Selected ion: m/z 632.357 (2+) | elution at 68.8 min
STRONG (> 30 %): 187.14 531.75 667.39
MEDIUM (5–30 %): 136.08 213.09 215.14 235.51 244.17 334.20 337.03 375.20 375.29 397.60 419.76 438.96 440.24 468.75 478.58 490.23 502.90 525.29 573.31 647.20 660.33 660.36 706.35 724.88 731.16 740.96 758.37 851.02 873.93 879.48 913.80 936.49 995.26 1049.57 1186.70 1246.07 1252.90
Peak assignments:
667.39 y6
334.20 y6++
879.48 y8 +PD
440.24 y8++
936.49 y9 +G
468.75 y9++
1049.57 y10 +I
525.29 y10++
215.14 b2 +TI
187.14 a2
213.09 int(PD)
Candidate peptides:
- TIIGPDPPGLQR | 90%
PTMs: none
Monoisotopic mass: 1262.6983 Da
Backbone bonds with an ion: 4 of 11
Protein's organism: Chlamydomonas reinhardtii
Observed mass: 1262.699 Da
Residues the ladder does not order: T1-I2, P5-D6, P7-R12

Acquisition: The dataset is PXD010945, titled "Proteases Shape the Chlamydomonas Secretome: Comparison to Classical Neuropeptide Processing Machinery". The sample originates from Chlamydomonas reinhardtii. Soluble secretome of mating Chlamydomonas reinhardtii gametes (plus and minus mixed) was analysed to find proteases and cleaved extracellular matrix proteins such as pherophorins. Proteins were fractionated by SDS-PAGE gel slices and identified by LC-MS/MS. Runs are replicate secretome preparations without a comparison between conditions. Sample conditions: material: soluble secretome of mating gametes; extract: SDS-PAGE gel slice, tryptic digest. Protease: trypsin. Mass spectrometer: Orbitrap Fusion.